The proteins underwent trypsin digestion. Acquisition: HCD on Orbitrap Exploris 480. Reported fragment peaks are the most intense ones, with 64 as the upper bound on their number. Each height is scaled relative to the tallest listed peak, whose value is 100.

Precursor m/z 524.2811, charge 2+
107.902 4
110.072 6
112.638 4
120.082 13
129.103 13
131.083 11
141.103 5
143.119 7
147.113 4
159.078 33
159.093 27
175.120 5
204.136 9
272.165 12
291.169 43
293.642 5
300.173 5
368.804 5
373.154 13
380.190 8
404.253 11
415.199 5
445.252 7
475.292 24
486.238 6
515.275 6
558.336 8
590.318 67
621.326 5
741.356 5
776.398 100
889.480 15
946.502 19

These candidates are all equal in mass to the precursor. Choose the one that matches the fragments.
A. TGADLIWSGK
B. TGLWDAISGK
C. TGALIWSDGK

It's B: TGLWDAISGK.

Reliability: 99%
Fragment matches: 776.398 y(7); 590.318 y(6); 291.169 y(3); 159.078 b(2); 159.093 imm. W; 475.292 y(5); 946.502 y(9); 889.480 y(8); 373.154 internal WDA; 129.103 y(1)-H2O; 272.165 b(3); 404.253 y(4); 131.083 a(2); 204.136 y(2); 380.190 y(7)-NH3²⁺; 445.252 y(8)²⁺; 486.238 internal LWDA; 515.275 precursor-H2O²⁺; 300.173 internal LW; 415.199 internal LWD; 147.113 y(1)